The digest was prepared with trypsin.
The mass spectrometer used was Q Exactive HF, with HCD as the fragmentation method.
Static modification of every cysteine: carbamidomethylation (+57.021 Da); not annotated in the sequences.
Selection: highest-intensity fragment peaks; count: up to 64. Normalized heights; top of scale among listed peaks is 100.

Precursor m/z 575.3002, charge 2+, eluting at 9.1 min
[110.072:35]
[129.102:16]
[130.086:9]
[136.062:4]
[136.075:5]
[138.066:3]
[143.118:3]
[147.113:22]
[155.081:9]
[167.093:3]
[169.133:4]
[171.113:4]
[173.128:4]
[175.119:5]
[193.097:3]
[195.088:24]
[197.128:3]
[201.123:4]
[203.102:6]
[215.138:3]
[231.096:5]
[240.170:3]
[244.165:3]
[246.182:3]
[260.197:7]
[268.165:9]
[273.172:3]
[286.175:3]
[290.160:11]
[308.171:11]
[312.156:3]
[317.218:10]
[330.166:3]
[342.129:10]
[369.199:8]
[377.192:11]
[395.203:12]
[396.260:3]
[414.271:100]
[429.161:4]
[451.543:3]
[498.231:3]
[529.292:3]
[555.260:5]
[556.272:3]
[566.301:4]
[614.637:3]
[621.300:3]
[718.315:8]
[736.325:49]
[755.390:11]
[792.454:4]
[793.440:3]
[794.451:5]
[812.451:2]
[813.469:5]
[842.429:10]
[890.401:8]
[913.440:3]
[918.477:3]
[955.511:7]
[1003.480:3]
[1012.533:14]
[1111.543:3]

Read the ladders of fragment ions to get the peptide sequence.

Converting the precursor at m/z 575.3002 (2+) to neutral mass gives 1148.586 Da.

Reading from the C-terminal end, the y series starts at water plus a proton (19.018):
y1 147.113: +128.095 = K
y2 260.197: +113.084 = L/I
y3 317.218: +57.021 = G
y4 414.271: +97.053 = P
y5 529.292: +115.021 = D
y7 755.390: +226.098 = a mass that would fit E + P
y8 842.429: +87.039 = S
y9 955.511: +113.082 = L/I
y10 1012.533: +57.022 = G
From: last y ion; to: whole peptide (MH+); difference: 137.06 = H

b fragments, read from the N-terminus, starting with one proton (1.007):
b2 195.088: +194.081 = a mass that would fit G + H
b3 308.171: +113.083 = L/I
b4 395.203: +87.032 = S
b6 621.300: +226.097 = a mass that would fit E + P
b7 736.325: +115.025 = D
b9 890.401: +154.076 = a mass that would fit G + P
b10 1003.480: +113.079 = L/I
How far from the last b ion to MH+ minus water? 128.10 = K

That gives HGLS<gap 226.097>DPGLK; these steps do not settle the rest. Mass does not tell L from I, so L stands for either.

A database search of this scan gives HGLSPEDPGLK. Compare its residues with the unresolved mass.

- PE: calculated 226.095, observed 226.097
Its calculated mass is 1148.583 Da, and the precursor gives 1148.586.

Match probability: 99%
Peaks accounted for:
m/z 110.072: imm. H
m/z 129.102: y1-H2O
m/z 130.086: y1-NH3
m/z 143.118: internal GL-CO
m/z 147.113: y1
m/z 155.081: internal PG
m/z 167.093: a2
m/z 171.113: internal GL
m/z 173.128: internal LS-CO
m/z 195.088: b2
m/z 201.123: internal LS
m/z 260.197: y2
m/z 268.165: internal PGL
m/z 290.160: b3-H2O
m/z 308.171: b3
m/z 317.218: y3
m/z 342.129: internal PED
m/z 369.199: y7-H2O^2+
m/z 377.192: b4-H2O
m/z 395.203: b4
m/z 396.260: y4-H2O
m/z 414.271: y4
m/z 429.161: internal SPED
m/z 529.292: y5
m/z 566.301: precursor-H2O^2+
m/z 621.300: b6
m/z 718.315: b7-H2O
m/z 736.325: b7
m/z 755.390: y7
m/z 842.429: y8
m/z 890.401: b9
m/z 955.511: y9
m/z 1003.480: b10
m/z 1012.533: y10